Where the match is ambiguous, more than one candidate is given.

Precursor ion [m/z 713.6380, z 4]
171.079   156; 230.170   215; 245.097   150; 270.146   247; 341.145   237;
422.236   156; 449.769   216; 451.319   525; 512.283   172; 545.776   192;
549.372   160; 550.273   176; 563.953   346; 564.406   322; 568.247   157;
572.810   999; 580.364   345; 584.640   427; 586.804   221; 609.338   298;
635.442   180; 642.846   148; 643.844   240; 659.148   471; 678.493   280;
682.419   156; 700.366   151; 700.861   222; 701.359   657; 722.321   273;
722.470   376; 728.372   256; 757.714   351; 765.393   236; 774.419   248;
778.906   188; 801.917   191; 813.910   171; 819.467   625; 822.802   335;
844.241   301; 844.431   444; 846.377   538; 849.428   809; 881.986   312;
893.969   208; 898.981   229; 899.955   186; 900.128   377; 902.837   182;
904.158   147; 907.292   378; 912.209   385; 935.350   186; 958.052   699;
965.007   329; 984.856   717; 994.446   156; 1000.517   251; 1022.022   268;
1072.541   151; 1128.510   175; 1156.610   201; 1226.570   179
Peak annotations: y(1) +K[TMTpro] at 451.32, y(2) +L at 564.41, y(3) +A at 635.44, y(4) +S at 722.47, b(8) 2+ at 642.85, b(9) 2+ +D at 700.37, b(15) 2+ at 1022.02, b(12)-H2O 2+ at 849.43
Top candidate: [TMTpro]-RVDDFSFIDQTSVLDSSALK[TMTpro]
How sure: strong, 90%
Theoretical neutral mass: 2850.5260 Da
Precursor mass error: -1.1 ppm
Explained intensity: 14%
Backbone bonds with an ion: 7 of 19
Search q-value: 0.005
From protein: Uncharacterized protein KIAA1671 (KIAA1671, Q9BY89)
Position in protein: 1625-1644
Organism: Homo sapiens
Order not fixed by the main ion series: R1-I8, Q10-D15

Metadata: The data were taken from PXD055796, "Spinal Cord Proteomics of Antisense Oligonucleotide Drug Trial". This sample is of Homo sapiens origin. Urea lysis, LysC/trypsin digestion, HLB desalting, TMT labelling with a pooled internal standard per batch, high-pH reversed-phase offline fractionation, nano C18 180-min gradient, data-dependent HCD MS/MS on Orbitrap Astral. Recorded for this sample: run type: fraction series; material: spinal cord tissue; extract: high-pH reversed-phase peptide fraction; fraction: 87. The proteins underwent trypsin digestion. Instrument used: Orbitrap Astral. Fragmentation used: HCD.